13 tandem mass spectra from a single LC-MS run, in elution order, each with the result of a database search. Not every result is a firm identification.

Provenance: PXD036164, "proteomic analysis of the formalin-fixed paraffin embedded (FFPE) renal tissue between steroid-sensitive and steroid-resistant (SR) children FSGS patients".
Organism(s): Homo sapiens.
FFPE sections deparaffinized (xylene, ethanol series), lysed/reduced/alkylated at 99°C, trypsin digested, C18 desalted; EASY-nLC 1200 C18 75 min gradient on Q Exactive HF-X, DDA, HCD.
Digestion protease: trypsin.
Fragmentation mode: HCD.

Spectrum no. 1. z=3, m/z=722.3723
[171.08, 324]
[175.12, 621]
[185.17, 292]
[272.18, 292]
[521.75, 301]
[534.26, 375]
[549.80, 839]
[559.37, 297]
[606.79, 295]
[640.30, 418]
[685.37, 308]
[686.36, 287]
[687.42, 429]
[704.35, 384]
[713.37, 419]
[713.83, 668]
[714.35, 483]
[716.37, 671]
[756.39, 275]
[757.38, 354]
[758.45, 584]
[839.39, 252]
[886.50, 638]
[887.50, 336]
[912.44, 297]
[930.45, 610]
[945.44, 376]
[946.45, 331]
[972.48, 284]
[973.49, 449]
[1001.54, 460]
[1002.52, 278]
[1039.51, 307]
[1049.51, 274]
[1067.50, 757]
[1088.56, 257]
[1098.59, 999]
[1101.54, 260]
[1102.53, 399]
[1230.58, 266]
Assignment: EAEK[Methyl]LESEHPDQAQAILSR
Probability: 0.35
Alternative assignments: EAE[Methyl]KLESEHPDQAQAILSR (0.15); EAEKLE[Methyl]SEHPDQAQAILSR (0.15); E[Methyl]AEKLESEHPDQAQAILSR (0.15)
Precursor neutral mass: 2164.095 Da
Assigned peaks for the first candidate: y1 = 175.12, y5 = 559.37, y6 = 687.42, y7 = 758.45, y8 = 886.50, y9 = 1001.54, y10 = 1098.59, y10^2+ = 549.80, b8 = 930.45, b9 = 1067.50, b9^2+ = 534.26, b11^2+ = 640.30, b15^2+ = 839.39, b8-H2O = 912.44, b9-H2O = 1049.51, a9 = 1039.51, precursor-H2O^3+ = 716.37

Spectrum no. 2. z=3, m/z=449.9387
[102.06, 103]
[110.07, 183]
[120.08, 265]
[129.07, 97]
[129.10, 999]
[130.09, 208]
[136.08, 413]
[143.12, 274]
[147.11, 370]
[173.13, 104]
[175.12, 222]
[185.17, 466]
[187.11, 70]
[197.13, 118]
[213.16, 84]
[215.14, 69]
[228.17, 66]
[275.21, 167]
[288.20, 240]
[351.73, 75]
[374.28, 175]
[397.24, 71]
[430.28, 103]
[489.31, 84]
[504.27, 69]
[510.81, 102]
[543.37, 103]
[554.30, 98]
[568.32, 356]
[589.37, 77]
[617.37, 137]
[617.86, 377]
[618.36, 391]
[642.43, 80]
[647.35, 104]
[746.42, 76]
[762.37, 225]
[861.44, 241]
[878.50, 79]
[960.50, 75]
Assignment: LVDK[Methyl]FLEDVKK
Probability: 0.80
Alternative assignments: LVD[Methyl]KFLEDVKK (0.05)
Source protein: Alpha-1-antitrypsin (SERPINA1, P01009)
Precursor neutral mass: 1346.794 Da
Assigned peaks for the first candidate: y1 = 147.11, y2 = 275.21, y3 = 374.28, y4 = 489.31, y5 = 618.36, y7 = 878.50, y8^2+ = 510.81, y9^2+ = 568.32, y10^2+ = 617.86, b2 = 213.16, b5 = 617.37, y1-H2O = 129.10, y1-NH3 = 130.09, a2 = 185.17, VK internal = 228.17, imm E = 102.06, imm F = 120.08

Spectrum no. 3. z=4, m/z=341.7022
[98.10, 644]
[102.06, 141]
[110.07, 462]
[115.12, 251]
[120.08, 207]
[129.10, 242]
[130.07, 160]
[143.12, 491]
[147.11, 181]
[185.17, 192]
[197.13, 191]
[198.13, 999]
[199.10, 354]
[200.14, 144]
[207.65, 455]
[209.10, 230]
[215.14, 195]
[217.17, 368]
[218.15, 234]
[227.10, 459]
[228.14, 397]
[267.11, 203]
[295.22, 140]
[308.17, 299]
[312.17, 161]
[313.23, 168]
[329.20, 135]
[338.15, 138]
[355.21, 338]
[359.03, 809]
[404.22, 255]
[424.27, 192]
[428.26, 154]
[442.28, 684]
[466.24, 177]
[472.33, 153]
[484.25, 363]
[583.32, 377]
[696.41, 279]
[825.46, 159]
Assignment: K[Methyl]WLPELVEHAK
Probability: 0.90
Mods: methylation on K1
Formula: C65H102N16O16
Calculated mass: 1362.7660 Da
Source protein: Methylmalonate-semialdehyde/malonate-semialdehyde dehydrogenase [acylating], mitochondrial (ALDH6A1, Q02252)
Precursor neutral mass: 1362.780 Da
Assigned peaks: y1 = 147.11, y2 = 218.15, y3 = 355.21, y4 = 484.25, y5 = 583.32, y6 = 696.41, y7 = 825.46, y8^3+ = 308.17, b2 = 329.20, b3 = 442.28, y1-H2O = 129.10, y4-H2O = 466.24, y7-H2O^2+ = 404.22, b2-NH3 = 312.17, b3-H2O = 424.27, a1 = 115.12, EHA internal = 338.15, imm E = 102.06, imm H = 110.07

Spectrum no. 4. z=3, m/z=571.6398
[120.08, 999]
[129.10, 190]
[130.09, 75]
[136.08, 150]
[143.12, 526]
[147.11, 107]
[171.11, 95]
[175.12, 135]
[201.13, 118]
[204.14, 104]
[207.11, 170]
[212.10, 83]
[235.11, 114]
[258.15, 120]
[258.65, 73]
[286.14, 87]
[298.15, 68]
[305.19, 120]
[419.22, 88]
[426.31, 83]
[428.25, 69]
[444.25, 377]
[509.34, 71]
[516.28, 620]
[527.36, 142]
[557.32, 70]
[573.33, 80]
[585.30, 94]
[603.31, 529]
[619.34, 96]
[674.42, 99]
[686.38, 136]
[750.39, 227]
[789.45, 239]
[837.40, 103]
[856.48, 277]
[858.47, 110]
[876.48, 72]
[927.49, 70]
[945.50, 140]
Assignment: GLK[Methyl]LTFDSSFSPNTGK
Probability: 0.85
Mods: methylation on K3
Formula: C77H121N19O25
Calculated mass: 1711.8781 Da
Source protein: Non-selective voltage-gated ion channel VDAC1 (VDAC1, P21796)
Precursor neutral mass: 1711.898 Da
Assigned peaks: y1 = 147.11, y2 = 204.14, y3 = 305.19, y4 = 419.22, y5 = 516.28, y5^2+ = 258.65, y6 = 603.31, y7 = 750.39, y8 = 837.40, b2 = 171.11, b4 = 426.31, b5 = 527.36, b6 = 674.42, b7 = 789.45, b8 = 876.48, y1-H2O = 129.10, y1-NH3 = 130.09, y6-H2O = 585.30, b5-H2O = 509.34, b8-H2O = 858.47, b9-H2O = 945.50, a2 = 143.12, SF-CO internal = 207.11, PN internal = 212.10, SF internal = 235.11, imm F = 120.08

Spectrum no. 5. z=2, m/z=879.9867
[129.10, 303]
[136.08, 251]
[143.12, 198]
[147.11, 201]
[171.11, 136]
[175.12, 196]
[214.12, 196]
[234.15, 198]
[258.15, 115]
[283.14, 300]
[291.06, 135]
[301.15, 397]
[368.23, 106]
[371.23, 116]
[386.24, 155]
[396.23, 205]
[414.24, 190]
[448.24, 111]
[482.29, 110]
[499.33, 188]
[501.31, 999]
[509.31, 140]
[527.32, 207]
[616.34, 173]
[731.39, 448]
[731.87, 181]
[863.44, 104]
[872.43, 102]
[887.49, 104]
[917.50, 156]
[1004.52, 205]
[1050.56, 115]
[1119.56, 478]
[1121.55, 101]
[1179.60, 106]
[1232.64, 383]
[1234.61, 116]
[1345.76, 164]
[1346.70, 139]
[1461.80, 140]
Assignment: K[Formyl]GSLLIDSSTIDPAVSK
Probability: 0.90
Mods: formylation on K1
Formula: C76H131N19O28
Calculated mass: 1757.9411 Da
Source protein: 3-hydroxyisobutyrate dehydrogenase, mitochondrial (HIBADH, P31937)
Precursor neutral mass: 1757.959 Da
Assigned peaks: y1 = 147.11, y2 = 234.15, y5 = 501.31, y6 = 616.34, y9 = 917.50, y10 = 1004.52, y11 = 1119.56, y12 = 1232.64, b2 = 214.12, b3 = 301.15, b4 = 414.24, b5 = 527.32, y4-H2O = 386.24, b3-H2O = 283.14, b4-H2O = 396.23, b5-H2O = 509.31, a1 = 129.10, a5 = 499.33, AV-CO internal = 143.12, AV internal = 171.11, GSL internal = 258.15, GSLL internal = 371.23

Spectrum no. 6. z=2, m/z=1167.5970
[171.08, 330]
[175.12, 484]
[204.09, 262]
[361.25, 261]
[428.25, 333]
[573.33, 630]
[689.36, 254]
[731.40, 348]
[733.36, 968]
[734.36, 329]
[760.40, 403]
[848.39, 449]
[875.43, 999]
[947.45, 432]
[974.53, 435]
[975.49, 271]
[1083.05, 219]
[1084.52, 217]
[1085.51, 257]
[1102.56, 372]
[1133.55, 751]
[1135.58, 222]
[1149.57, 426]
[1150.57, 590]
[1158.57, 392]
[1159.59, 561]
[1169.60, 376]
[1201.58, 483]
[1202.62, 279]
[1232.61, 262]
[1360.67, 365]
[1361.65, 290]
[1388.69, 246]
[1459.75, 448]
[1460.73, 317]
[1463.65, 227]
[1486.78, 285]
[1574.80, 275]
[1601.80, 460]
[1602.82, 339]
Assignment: GLK[Methyl]DNFADVQVSVVDC[Carbamidomethyl]PDLTK
Probability: 0.70
Alternative assignments: GLKD[Methyl]NFADVQVSVVDC[Carbamidomethyl]PDLTK (0.20)
Source protein: Ester hydrolase C11orf54 (C11orf54, Q9H0W9)
Precursor neutral mass: 2333.179 Da
Assigned peaks for the first candidate: y3 = 361.25, y5 = 573.33, y6 = 733.36, y7 = 848.39, y8 = 947.45, y10 = 1133.55, y11 = 1232.61, y12 = 1360.67, y13 = 1459.75, y14 = 1574.80, b4 = 428.25, b6 = 689.36, b7 = 760.40, b8 = 875.43, b10 = 1102.56, b14 = 1486.78, b15 = 1601.80, b10-NH3 = 1085.51, precursor-H2O^2+ = 1158.57

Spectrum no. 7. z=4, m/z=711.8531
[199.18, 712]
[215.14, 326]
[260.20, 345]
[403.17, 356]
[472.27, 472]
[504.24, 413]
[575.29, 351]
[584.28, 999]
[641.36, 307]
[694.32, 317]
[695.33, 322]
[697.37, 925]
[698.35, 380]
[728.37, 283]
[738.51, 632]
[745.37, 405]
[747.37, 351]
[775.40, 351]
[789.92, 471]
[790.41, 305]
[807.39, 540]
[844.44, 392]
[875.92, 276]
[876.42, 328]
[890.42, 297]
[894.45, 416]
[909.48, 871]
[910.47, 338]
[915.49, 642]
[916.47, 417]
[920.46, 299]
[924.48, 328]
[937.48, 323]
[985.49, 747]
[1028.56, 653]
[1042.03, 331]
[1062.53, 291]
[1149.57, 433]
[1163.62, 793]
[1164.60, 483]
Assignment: GSNTC[Carbamidomethyl]ELIFEDC[Carbamidomethyl]K[Methyl]IPAANILGHENK
Probability: 0.30
Precursor neutral mass: 2843.383 Da
Assigned peaks: y5 = 584.28, y6 = 697.37, y8 = 924.48, y11 = 1163.62, y14^2+ = 789.92, y17^2+ = 985.49, y18^2+ = 1042.03

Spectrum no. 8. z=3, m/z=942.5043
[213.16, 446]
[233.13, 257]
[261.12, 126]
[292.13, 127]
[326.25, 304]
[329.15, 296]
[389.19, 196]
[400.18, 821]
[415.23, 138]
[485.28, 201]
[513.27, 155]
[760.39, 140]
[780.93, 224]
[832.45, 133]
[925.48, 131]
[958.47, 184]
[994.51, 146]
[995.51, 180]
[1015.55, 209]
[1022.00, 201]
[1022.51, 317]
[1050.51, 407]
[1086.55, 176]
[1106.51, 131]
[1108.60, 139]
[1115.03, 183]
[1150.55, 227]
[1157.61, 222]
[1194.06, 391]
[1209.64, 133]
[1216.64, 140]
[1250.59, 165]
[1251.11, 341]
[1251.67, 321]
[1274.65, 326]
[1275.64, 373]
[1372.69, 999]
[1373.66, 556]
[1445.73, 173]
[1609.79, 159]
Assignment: VIIISAEGPVFSSGHDLK[Methyl]ELTEEQGR
Probability: 0.15
Alternative assignments: VIIISAEGPVFSSGHDLKE[Methyl]LTEEQGR (0.05); VIIISAEGPVFSSGHDLKELTE[Methyl]EQGR (0.05); VIIISAEGPVFSSGHDLKELTEE[Methyl]QGR (0.05)
Precursor neutral mass: 2824.491 Da
Assigned peaks for the first candidate: y10 = 1216.64, y18^2+ = 1022.00, y19^2+ = 1050.51, y20^2+ = 1115.03, y21^2+ = 1150.55, b2 = 213.16, y20-NH3^2+ = 1106.51, y18^2+ iso1 = 1022.51

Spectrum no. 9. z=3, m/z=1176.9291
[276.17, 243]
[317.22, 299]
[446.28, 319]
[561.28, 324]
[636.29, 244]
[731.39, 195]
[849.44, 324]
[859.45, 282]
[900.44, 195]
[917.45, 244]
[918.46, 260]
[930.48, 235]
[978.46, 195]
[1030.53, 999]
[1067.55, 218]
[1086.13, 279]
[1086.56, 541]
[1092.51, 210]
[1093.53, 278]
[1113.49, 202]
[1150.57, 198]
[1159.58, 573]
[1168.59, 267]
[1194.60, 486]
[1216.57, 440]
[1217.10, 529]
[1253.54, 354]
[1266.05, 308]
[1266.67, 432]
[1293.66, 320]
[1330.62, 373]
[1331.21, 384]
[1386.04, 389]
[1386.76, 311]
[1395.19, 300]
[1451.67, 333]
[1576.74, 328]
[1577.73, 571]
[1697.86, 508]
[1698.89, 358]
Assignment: WSGPLSLQEVDEQPQHPLH[Carbamidomethyl]VTYAGAAVDELGK
Probability: 0.40
Precursor neutral mass: 3527.765 Da
Assigned peaks: y3 = 317.22, y5 = 561.28, y7 = 731.39, y9 = 859.45, y10 = 930.48, y12 = 1194.60, y13 = 1293.66, y16 = 1697.86, y16^2+ = 849.44, y19^2+ = 1030.53, y22^2+ = 1216.57, y21-NH3^2+ = 1150.57, b13-H2O = 1451.67

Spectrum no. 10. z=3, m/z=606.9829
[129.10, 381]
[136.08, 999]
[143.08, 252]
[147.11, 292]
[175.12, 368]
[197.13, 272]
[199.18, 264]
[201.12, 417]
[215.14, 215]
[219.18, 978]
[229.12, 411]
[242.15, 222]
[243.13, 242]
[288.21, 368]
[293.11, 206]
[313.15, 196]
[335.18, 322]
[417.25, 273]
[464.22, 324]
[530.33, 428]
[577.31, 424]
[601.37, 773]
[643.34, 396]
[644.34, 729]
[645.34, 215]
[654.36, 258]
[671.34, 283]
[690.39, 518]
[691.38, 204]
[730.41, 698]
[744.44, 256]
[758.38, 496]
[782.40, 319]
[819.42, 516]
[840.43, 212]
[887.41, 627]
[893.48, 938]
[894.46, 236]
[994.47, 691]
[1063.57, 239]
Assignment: no reliable match
Precursor neutral mass: 1817.927 Da

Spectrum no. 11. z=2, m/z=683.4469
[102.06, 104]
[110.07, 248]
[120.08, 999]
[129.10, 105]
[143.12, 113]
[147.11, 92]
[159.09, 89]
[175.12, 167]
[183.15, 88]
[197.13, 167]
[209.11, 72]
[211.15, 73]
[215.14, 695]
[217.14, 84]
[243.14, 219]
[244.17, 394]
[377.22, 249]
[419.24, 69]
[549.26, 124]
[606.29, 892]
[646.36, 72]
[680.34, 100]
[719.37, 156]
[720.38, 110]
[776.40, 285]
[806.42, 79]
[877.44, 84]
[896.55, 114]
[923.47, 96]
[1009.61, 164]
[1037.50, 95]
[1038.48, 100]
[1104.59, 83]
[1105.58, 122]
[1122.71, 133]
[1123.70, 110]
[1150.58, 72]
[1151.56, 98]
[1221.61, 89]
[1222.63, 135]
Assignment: K[Methyl]GIVLLEELLPK
Probability: 0.35
Precursor neutral mass: 1364.879 Da
Assigned peaks: y1 = 147.11, y2 = 244.17, b8 = 896.55, b9 = 1009.61, b10 = 1122.71, y1-H2O = 129.10, imm E = 102.06

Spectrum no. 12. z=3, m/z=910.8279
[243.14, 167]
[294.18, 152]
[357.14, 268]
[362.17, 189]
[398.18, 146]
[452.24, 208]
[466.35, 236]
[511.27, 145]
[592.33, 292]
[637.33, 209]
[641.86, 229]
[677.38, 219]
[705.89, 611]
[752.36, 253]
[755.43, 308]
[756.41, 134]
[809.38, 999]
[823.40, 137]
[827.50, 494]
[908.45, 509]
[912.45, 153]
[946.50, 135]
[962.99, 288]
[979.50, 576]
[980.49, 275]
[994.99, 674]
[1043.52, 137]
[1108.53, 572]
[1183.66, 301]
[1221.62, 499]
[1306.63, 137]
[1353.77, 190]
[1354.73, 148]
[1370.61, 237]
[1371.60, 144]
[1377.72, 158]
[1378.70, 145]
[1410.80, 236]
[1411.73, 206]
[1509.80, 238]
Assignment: no confident match
Precursor neutral mass: 2729.462 Da

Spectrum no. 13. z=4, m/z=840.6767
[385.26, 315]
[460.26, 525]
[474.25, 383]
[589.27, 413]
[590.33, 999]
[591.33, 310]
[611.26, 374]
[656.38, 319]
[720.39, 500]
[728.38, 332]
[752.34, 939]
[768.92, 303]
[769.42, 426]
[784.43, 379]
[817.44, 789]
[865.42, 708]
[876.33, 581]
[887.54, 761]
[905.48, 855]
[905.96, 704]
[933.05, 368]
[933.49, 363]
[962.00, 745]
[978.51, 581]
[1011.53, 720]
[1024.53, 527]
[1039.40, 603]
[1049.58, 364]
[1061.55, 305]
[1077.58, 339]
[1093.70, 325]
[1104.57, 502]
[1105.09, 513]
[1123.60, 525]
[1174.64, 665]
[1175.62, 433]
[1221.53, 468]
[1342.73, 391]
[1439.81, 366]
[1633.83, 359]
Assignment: RM[Oxidation]PC[Carbamidomethyl]AEDYLSVVLNQLC[Carbamidomethyl]VLHEK[Methyl]TPVSDR
Probability: 0.15
Alternative assignments: RMP[Oxidation]C[Carbamidomethyl]AEDYLSVVLNQLC[Carbamidomethyl]VLHEK[Methyl]TPVSDR (0.10); RM[Oxidation]PC[Carbamidomethyl]AEDYLSVVLNQLC[Carbamidomethyl]VLHE[Methyl]KTPVSDR (0.05)
Precursor neutral mass: 3358.678 Da
Assigned peaks for the first candidate: y13^2+ = 784.43, y15^2+ = 905.48, y16^2+ = 962.00, y17^2+ = 1011.53, b7 = 876.33, b8 = 1039.40, b10-H2O = 1221.53, b10-H2O^2+ = 611.26